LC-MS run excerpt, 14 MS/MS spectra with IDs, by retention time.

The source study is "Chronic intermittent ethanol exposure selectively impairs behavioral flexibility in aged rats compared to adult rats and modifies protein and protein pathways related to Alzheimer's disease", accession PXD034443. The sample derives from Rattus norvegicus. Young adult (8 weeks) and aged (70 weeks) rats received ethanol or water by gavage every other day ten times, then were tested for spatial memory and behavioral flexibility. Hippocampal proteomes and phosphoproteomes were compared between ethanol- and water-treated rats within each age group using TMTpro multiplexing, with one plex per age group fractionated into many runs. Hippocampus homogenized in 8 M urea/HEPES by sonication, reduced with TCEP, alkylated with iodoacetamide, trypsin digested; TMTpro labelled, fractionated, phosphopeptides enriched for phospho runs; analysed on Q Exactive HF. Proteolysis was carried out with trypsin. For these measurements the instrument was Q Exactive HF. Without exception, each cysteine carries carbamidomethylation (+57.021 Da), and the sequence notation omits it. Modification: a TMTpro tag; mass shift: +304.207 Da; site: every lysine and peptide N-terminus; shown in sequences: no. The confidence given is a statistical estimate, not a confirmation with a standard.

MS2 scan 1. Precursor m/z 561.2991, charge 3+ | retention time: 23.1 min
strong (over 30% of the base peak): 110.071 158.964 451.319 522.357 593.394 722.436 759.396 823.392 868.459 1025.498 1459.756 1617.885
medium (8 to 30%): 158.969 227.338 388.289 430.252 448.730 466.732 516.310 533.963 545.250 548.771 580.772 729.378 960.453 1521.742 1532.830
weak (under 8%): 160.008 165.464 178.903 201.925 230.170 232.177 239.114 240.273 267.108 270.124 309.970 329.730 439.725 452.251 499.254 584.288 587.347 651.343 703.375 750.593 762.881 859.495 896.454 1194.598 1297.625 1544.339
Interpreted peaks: 451.319 y1 | 522.357 y2 | 593.394 y3 | 722.436 y4 | 859.495 y5 | 430.252 y5++ | 452.251 b1 | 651.343 b3 | 823.392 b5 | 960.453 b6 | 545.250 b7++ | 580.772 b8++ | 516.310 b2-CH4SO | 587.347 b3-CH4SO | 759.396 b5-CH4SO | 896.454 b6-CH4SO | 1025.498 b7-CH4SO | 110.071 H immonium
ID: M(ox)QAGDHEAAK
Assignment confidence: very strong, 99%
Other possibilities: n/a
Cleavages seen: 7 of 9
Observed mass: 1680.875 Da

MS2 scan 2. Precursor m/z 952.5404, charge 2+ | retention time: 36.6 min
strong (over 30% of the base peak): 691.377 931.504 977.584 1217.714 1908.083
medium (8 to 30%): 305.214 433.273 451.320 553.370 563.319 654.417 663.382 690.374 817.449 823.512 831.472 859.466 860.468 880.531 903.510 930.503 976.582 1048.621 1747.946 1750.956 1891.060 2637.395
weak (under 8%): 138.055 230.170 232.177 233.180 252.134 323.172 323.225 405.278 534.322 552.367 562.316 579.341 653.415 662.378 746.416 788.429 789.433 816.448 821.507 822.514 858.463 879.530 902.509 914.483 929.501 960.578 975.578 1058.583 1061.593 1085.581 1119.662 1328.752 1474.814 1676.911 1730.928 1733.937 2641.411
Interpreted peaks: 451.320 y1 | 552.367 y2 | 653.415 y3 | 821.507 y5 | 975.578 y7 | 433.273 b1 | 562.316 b2 | 690.374 b3 | 858.463 b5 | 929.501 b6 | 405.278 a1 | 534.322 a2 | 662.378 a3 | 305.214 intact tag
ID: QEQPAAPGPATTK
Assignment confidence: strong, 90%
Other possibilities: n/a
Cleavages seen: 9 of 12
Observed mass: 1903.066 Da

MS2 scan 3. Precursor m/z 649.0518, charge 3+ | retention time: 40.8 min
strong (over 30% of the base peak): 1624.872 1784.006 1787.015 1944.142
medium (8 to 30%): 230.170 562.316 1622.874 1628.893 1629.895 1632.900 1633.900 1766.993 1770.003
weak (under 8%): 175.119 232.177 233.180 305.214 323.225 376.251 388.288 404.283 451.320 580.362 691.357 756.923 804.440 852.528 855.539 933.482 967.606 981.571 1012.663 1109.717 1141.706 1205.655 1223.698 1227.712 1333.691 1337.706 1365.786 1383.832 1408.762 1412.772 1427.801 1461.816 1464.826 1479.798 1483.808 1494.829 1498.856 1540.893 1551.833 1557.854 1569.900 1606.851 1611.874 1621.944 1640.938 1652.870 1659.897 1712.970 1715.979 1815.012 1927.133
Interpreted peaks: 451.320 y1 | 580.362 y2 | 1012.663 y3 | 1141.706 y4 | 1383.832 y6 | 1498.856 y7 | 1569.900 y8 | 376.251 b1 | 562.316 b3 | 691.357 b4 | 804.440 b5 | 933.482 b6 | 1365.786 b7 | 1494.829 b8 | 305.214 intact tag
ID: AADEIEKEK
Assignment confidence: strong, 90%
Other possibilities: n/a
Cleavages seen: 8 of 8
Observed mass: 1944.134 Da

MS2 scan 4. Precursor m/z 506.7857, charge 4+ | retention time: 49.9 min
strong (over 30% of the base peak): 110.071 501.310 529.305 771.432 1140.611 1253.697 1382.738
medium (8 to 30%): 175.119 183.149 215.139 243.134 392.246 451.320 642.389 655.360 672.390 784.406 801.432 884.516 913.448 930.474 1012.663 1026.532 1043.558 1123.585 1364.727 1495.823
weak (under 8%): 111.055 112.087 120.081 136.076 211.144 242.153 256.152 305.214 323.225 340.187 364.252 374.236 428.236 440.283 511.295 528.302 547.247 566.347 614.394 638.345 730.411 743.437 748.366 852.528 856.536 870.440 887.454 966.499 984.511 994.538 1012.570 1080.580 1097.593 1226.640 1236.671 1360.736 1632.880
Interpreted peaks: 175.119 y1 | 672.390 y5 | 801.432 y6 | 930.474 y7 | 1043.558 y8 | 1140.611 y9 | 1253.697 y10 | 1382.738 y11 | 1495.823 y12 | 1632.880 y13 | 392.246 b1 | 529.305 b2 | 642.389 b3 | 771.432 b4 | 884.516 b5 | 428.236 y3-NH3 | 655.360 y5-NH3 | 784.406 y6-NH3 | 913.448 y7-NH3 | 1026.532 y8-NH3 | 1123.585 y9-NH3 | 1236.671 y10-NH3 | 1364.727 y11-H2O | 511.295 b2-H2O | 256.152 b2-H2O++ | 364.252 a1 | 501.310 a2 | 614.394 a3 | 743.437 a4 | 1012.570 p++ | 183.149 internal LP-CO | 211.144 internal LP | 215.139 internal LE-CO | 243.134 internal LE | 340.187 internal ELP | 110.071 H immonium | 112.087 R-NH3 immonium | 305.214 intact tag
ID: SHLELPLEENLNRR
Assignment confidence: very strong, 99%
Other possibilities: n/a
Cleavages seen: 10 of 13
Observed mass: 2023.114 Da

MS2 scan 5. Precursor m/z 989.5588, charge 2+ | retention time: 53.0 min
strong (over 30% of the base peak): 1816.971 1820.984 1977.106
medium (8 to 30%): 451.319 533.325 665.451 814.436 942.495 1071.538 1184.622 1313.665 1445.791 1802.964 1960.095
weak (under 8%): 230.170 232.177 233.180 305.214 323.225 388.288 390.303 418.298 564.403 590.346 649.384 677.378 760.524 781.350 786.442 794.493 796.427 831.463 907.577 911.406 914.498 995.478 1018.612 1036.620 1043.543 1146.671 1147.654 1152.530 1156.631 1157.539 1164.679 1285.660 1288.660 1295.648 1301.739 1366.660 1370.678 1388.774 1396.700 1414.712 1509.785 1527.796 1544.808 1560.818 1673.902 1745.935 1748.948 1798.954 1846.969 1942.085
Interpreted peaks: 451.319 y1 | 564.403 y2 | 665.451 y3 | 794.493 y4 | 907.577 y5 | 1036.620 y6 | 1164.679 y7 | 1301.739 y8 | 1388.774 y9 | 1445.791 y10 | 1560.818 y11 | 418.298 b1 | 533.325 b2 | 590.346 b3 | 677.378 b4 | 814.436 b5 | 942.495 b6 | 1071.538 b7 | 1184.622 b8 | 1313.665 b9 | 1414.712 b10 | 1527.796 b11 | 1018.612 y6-H2O | 1146.671 y7-H2O | 1147.654 y7-NH3 | 796.427 b5-H2O | 1295.648 b9-H2O | 1396.700 b10-H2O | 1509.785 b11-H2O | 390.303 a1 | 649.384 a4 | 786.442 a5 | 914.498 a6 | 1043.543 a7 | 1156.631 a8 | 305.214 intact tag
ID: LDGSHQELETLK
Assignment confidence: very strong, 99%
Other possibilities: n/a
Cleavages seen: 11 of 11
Observed mass: 1977.103 Da

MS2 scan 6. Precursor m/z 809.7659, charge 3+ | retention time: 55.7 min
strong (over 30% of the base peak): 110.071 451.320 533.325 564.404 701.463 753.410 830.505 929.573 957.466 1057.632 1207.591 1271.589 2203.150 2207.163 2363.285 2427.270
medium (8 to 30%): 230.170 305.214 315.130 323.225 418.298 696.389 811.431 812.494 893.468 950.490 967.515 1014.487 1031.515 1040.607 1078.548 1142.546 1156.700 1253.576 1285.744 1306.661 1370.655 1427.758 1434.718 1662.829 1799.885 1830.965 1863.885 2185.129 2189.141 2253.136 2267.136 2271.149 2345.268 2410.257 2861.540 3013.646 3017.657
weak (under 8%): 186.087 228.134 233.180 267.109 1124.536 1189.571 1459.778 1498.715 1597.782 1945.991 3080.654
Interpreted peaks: 451.320 y1 | 564.404 y2 | 701.463 y3 | 830.505 y4 | 929.573 y5 | 1057.632 y6 | 1156.700 y7 | 1285.744 y8 | 418.298 b1 | 533.325 b2 | 696.389 b3 | 753.410 b4 | 957.466 b6 | 1014.487 b7 | 1142.546 b8 | 1271.589 b9 | 1370.655 b10 | 1498.715 b11 | 1597.782 b12 | 1863.885 b14 | 812.494 y4-H2O | 1040.607 y6-NH3 | 1830.965 y14-CH4SO | 1945.991 y15-CH4SO | 893.468 b6-CH4SO | 950.490 b7-CH4SO | 1078.548 b8-CH4SO | 1124.536 b8-H2O | 1207.591 b9-CH4SO | 1253.576 b9-H2O | 1306.661 b10-CH4SO | 1434.718 b11-CH4SO | 1662.829 b13-CH4SO | 1799.885 b14-CH4SO | 2427.270 p | 186.087 internal GQ | 228.134 internal VQ | 267.109 internal EH | 315.130 internal GQE | 110.071 H immonium | 305.214 intact tag
ID: LDYGGM(ox)GQEVQVEHIK
Assignment confidence: very strong, 99%
Other possibilities: n/a
Cleavages seen: 14 of 15
Observed mass: 2426.276 Da

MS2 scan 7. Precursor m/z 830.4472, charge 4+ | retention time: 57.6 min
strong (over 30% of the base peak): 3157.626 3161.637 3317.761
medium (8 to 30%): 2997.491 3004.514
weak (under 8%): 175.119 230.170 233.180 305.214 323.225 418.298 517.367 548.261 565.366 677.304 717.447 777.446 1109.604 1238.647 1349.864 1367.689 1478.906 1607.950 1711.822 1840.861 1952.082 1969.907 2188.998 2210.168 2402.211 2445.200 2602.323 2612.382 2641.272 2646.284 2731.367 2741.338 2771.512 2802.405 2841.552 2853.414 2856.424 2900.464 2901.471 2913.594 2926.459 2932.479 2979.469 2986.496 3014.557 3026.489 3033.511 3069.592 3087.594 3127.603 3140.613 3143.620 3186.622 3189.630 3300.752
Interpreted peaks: 175.119 y1 | 548.261 y5 | 677.304 y6 | 1109.604 y7 | 1238.647 y8 | 1367.689 y9 | 1711.822 y12 | 1840.861 y13 | 1969.907 y14 | 2402.211 y15 | 2602.323 y17 | 2731.367 y18 | 2802.405 y19 | 2901.471 y20 | 418.298 b1 | 517.367 b2 | 717.447 b4 | 1349.864 b7 | 1478.906 b8 | 1607.950 b9 | 1952.082 b12 | 2210.168 b14 | 2771.512 b16 | 2913.594 b18 | 3127.603 b20-NH3 | 305.214 intact tag
ID: LVAESLKEESQEEEKEAAACR
Assignment confidence: strong, 90%
Other possibilities: n/a
Cleavages seen: 15 of 20
Observed mass: 3317.760 Da

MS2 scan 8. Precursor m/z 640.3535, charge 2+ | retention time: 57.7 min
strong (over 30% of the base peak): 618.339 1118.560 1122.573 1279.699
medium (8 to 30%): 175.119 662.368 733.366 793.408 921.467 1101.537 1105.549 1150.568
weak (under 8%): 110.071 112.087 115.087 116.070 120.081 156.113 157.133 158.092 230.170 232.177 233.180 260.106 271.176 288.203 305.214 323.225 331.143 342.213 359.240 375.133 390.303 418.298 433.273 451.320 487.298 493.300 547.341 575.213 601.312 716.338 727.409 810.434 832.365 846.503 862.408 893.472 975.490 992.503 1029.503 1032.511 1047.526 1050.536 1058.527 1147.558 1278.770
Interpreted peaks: 175.119 y1 | 288.203 y2 | 359.240 y3 | 487.298 y4 | 618.339 y5 | 733.366 y6 | 862.408 y7 | 418.298 b1 | 547.341 b2 | 662.368 b3 | 793.408 b4 | 921.467 b5 | 992.503 b6 | 158.092 y1-NH3 | 271.176 y2-NH3 | 342.213 y3-NH3 | 601.312 y5-NH3 | 716.338 y6-NH3 | 390.303 a1 | 893.472 a5 | 1279.699 p | 331.143 internal MQA | 375.133 internal DMQ | 112.087 R-NH3 immonium | 305.214 intact tag
ID: LEDMQALR
Assignment confidence: very strong, 99%
Other possibilities: n/a
Cleavages seen: 7 of 7
Observed mass: 1278.692 Da

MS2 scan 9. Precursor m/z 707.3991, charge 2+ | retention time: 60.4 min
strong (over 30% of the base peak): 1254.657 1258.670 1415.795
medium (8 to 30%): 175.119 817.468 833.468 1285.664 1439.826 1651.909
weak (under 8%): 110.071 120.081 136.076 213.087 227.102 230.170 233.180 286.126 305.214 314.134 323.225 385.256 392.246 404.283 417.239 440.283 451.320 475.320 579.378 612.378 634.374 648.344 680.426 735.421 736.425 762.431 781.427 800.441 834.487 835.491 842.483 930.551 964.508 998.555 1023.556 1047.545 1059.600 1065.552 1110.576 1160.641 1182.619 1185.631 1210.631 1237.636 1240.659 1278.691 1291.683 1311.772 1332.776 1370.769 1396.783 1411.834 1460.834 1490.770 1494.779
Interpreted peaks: 175.119 y1 | 392.246 b1 | 634.374 b3 | 735.421 b4 | 834.487 b5 | 136.076 Y immonium | 305.214 intact tag
ID: SLETVYLER
Assignment confidence: strong, 90%
Other possibilities: n/a
Cleavages seen: 5 of 8
Observed mass: 1412.784 Da

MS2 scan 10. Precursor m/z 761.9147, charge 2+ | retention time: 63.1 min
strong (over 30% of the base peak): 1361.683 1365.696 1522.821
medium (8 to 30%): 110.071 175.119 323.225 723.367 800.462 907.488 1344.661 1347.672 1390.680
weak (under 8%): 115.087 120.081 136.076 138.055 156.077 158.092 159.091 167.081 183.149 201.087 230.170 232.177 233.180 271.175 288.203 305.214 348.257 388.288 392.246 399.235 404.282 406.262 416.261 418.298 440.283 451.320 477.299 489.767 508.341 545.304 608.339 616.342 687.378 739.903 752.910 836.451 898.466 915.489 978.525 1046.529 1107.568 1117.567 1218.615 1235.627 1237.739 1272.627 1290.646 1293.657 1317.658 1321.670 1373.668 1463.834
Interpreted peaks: 175.119 y1 | 288.203 y2 | 416.261 y3 | 545.304 y4 | 616.342 y5 | 687.378 y6 | 800.462 y7 | 915.489 y8 | 1046.529 y9 | 1117.567 y10 | 406.262 b1 | 477.299 b2 | 608.339 b3 | 723.367 b4 | 836.451 b5 | 907.488 b6 | 978.525 b7 | 1107.568 b8 | 1235.627 b9 | 158.092 y1-NH3 | 271.175 y2-NH3 | 399.235 y3-NH3 | 898.466 y8-NH3 | 752.910 p-H2O++ | 1522.821 p | 305.214 intact tag
ID: TAMDLAAEQLR
Assignment confidence: very strong, 99%
Other possibilities: n/a
Cleavages seen: 10 of 10
Observed mass: 1521.815 Da

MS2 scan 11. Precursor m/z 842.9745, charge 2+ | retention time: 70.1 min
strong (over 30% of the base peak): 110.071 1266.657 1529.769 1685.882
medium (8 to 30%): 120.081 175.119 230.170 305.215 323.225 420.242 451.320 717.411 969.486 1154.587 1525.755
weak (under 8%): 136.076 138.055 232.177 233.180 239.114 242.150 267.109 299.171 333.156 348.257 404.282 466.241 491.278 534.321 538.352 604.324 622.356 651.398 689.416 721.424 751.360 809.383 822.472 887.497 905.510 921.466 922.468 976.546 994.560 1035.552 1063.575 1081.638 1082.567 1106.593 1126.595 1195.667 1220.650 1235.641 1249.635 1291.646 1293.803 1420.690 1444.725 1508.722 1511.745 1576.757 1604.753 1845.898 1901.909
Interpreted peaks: 451.320 y1 | 651.398 y3 | 491.278 b2 | 751.360 b4 | 921.466 b6 | 348.257 a1 | 305.215 intact tag
ID: ADMEGLIAEK
Assignment confidence: strong, 85%
Other possibilities: n/a
Cleavages seen: 5 of 9
Observed mass: 1683.934 Da

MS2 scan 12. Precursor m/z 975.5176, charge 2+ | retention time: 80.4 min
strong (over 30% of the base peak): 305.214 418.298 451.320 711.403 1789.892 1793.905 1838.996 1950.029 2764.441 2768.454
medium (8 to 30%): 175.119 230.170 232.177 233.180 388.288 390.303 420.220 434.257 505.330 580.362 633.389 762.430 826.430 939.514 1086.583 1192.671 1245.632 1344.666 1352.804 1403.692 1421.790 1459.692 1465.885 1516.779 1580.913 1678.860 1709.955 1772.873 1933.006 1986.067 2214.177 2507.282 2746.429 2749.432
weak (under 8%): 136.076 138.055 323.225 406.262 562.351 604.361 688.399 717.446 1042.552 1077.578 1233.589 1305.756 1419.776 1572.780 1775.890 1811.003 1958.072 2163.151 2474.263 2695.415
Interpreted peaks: 175.119 y1 | 688.399 y6 | 1233.589 y11 | 1403.692 y13 | 1516.779 y14 | 434.257 b1 | 604.361 b3 | 717.446 b4 | 406.262 a1 | 1950.029 p | 305.214 intact tag
ID: ELGINNMGELVSVDR
Assignment confidence: strong, 90%
Other possibilities: n/a
Cleavages seen: 6 of 14
Observed mass: 1949.021 Da

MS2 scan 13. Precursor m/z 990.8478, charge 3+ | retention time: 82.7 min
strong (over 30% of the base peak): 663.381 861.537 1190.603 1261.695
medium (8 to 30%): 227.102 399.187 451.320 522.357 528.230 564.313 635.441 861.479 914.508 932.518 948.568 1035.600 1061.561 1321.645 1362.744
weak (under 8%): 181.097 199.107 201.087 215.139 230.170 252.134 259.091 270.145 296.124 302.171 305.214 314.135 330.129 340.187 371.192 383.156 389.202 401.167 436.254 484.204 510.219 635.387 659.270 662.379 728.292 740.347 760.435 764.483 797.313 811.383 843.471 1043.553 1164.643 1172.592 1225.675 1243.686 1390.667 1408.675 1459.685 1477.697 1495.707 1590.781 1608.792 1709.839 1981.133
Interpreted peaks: 451.320 y1 | 522.357 y2 | 635.441 y3 | 764.483 y4 | 861.537 y5 | 948.568 y6 | 1035.600 y7 | 1164.643 y8 | 1261.695 y9 | 1362.744 y10 | 436.254 b1 | 564.313 b2 | 663.381 b3 | 760.435 b4 | 861.479 b5 | 932.518 b6 | 1061.561 b7 | 1190.603 b8 | 1321.645 b9 | 1408.675 b10 | 1495.707 b11 | 1608.792 b12 | 1709.839 b13 | 1243.686 y9-H2O | 843.471 b5-H2O | 914.508 b6-H2O | 1043.553 b7-H2O | 1172.592 b8-H2O | 1390.667 b10-H2O | 1477.697 b11-H2O | 1590.781 b12-H2O | 635.387 a3 | 181.097 internal PT-H2O | 199.107 internal PT | 201.087 internal AE | 215.139 internal LT | 227.102 internal PE | 252.134 internal PTA-H2O | 259.091 internal EE | 270.145 internal PTA | 296.124 internal PES-H2O | 302.171 internal SLT | 314.135 internal PES | 330.129 internal AEE | 340.187 internal PEL | 389.202 internal SSLT | 399.187 internal PTAE | 401.167 internal PESS | 528.230 internal PTAEE | 659.270 internal PTAEEM | 305.214 intact tag
ID: MQVPTAEEMSSLTPESSPELAK
Assignment confidence: very strong, 99%
Other possibilities: n/a
Cleavages seen: 21 of 21
Observed mass: 2969.522 Da

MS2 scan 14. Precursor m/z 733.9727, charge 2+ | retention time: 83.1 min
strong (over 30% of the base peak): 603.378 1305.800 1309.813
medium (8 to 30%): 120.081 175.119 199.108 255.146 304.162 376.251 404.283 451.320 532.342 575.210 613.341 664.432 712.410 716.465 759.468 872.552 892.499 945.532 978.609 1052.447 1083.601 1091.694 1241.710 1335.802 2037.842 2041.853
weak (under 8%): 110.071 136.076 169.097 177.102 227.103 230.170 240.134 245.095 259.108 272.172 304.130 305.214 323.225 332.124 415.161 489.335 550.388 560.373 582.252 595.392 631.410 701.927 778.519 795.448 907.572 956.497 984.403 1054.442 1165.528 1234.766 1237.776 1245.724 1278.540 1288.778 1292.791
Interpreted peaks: 175.119 y1 | 272.172 y2 | 595.392 y5 | 907.572 y8 | 978.609 y9 | 1091.694 y10 | 376.251 b1 | 489.335 b2 | 560.373 b3 | 631.410 b4 | 759.468 b5 | 872.552 b6 | 255.146 y2-NH3 | 305.214 intact tag
ID: ALAAQLPLIPR
Assignment confidence: very strong, 99%
Other possibilities: n/a
Cleavages seen: 8 of 10
Observed mass: 1465.931 Da
Probably co-isolated: VQALNDVGFAPEPAAVMGHSGEDLPM(ox)VAPGNVR (5+), giving 532.342 b2 | 603.378 b3 | 613.341 y6 | 712.410 y7 | 716.465 b4 | 945.532 b6 | 956.497 y9